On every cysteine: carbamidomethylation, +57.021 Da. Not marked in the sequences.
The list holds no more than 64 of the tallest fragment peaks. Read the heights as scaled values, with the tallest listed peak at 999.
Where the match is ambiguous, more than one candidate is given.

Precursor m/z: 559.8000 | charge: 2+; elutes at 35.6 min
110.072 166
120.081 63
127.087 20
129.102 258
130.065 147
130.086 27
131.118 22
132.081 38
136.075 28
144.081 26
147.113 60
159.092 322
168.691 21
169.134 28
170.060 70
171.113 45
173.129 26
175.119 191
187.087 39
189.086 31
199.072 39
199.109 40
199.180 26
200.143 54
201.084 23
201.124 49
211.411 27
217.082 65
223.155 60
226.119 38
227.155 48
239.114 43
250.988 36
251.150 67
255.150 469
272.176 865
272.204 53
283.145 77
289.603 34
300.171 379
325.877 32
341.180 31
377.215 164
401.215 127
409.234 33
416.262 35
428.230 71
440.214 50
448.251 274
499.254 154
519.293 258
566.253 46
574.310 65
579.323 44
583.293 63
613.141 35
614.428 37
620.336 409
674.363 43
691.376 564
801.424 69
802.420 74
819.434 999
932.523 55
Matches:
1. WLQATAATTR, 0.99
PTMs: none; Backbone bonds with an ion: 8 of 9; Protein: Diphthine methyltransferase (DPH7, Q9BTV6); Protein positions: 409-418
Peak identities: 819.434 = y8; 272.176 = a2; 691.376 = y7; 620.336 = y6; 300.171 = b2; 159.092 = imm. W; 448.251 = y4; 519.293 = y5; 175.119 = y1; 377.215 = y3; 401.215 = y8-H2O²⁺; 428.230 = b3; 801.424 = y8-H2O; 583.293 = b5-NH3; 932.523 = y9

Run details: Sample species: Homo sapiens. Fragmentation type: HCD.